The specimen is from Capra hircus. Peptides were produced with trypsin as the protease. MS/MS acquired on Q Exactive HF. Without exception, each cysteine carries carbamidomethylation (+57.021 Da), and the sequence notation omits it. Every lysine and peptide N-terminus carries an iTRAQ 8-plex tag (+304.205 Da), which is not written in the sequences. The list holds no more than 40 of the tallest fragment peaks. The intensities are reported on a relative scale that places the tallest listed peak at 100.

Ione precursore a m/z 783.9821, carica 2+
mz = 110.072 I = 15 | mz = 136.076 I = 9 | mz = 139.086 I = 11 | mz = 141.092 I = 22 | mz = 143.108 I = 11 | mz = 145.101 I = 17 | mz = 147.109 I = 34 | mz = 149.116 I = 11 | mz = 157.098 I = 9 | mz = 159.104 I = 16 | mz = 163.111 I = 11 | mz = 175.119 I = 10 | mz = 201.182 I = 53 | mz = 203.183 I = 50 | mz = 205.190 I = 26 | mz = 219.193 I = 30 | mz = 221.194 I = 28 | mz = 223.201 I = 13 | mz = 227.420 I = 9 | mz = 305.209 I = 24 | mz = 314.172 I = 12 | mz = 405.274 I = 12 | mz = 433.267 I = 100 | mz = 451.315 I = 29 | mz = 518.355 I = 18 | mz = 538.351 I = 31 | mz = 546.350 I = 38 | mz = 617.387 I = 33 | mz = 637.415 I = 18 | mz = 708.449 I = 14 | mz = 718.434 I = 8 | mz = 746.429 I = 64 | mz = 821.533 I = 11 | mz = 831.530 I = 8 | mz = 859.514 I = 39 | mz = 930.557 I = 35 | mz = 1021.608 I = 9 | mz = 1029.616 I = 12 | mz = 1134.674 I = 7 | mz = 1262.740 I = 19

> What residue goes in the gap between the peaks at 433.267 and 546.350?
The separation is 113.083, consistent with leucine or isoleucine (L/I) at residue mass 113.084.

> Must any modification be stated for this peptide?
No, none to report.

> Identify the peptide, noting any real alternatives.
* QLAELAVSK - 99%

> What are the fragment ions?
451.315 (y1); 538.351 (y2); 637.415 (y3); 708.449 (y4); 821.533 (y5); 1021.608 (y7); 433.267 (b1); 546.350 (b2); 617.387 (b3); 746.429 (b4); 859.514 (b5); 930.557 (b6); 1029.616 (b7); 405.274 (a1); 518.355 (a2); 718.434 (a4); 305.209 (whole tag)

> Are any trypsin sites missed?
None present.